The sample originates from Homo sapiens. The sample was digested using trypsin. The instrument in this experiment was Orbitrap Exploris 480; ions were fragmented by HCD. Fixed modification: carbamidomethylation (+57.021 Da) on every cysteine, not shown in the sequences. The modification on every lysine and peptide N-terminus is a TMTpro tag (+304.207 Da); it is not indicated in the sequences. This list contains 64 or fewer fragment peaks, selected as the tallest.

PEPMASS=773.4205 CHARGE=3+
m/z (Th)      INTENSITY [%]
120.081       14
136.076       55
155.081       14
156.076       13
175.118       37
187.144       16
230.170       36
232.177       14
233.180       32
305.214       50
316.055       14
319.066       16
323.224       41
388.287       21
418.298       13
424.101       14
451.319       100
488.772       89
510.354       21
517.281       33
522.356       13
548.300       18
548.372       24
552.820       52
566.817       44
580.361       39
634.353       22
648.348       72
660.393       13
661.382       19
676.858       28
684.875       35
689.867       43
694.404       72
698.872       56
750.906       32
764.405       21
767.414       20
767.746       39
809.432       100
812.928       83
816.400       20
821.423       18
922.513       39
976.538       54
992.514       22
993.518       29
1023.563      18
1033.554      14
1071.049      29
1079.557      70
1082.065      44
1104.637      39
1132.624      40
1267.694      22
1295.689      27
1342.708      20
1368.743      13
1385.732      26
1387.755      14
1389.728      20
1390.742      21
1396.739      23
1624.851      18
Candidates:
#1 LRTEGDGVYTLN[Deamidated]NEK (prob. 99%)
Modifications: deamidation on N12
Chemical formula: C88[13C]14H166N22[15N]4O34
Calculated mass: 2317.2411 Da
Share of listed intensity explained: 58%
Backbone bonds with an ion: 10 of 14
From protein: Haptoglobin (HP, P00738)
Position in protein: 117-131
Measured neutral mass: 2317.240 Da
Order not fixed by the main ion series: R2-D6
Labelled peaks:
809.432 y4
451.319 y1
488.772 b6(2+)
812.928 b12(2+)
648.348 b9(2+)
694.404 y3
698.872 b10(2+)
136.076 imm(Y)
976.538 b6
305.214 tag ion
566.817 b8(2+)
689.867 b10-H2O(2+)
1132.624 b8
580.361 y2
922.513 y5
767.746 precursor-NH3(3+)
1104.637 a8
517.281 b7(2+)
1295.689 b9
1396.739 b10
1267.694 y8-H2O
767.414 precursor-H2O(3+)
1342.708 y9
1624.851 b12
1023.563 y6
1033.554 b7
418.298 b1
1368.743 a10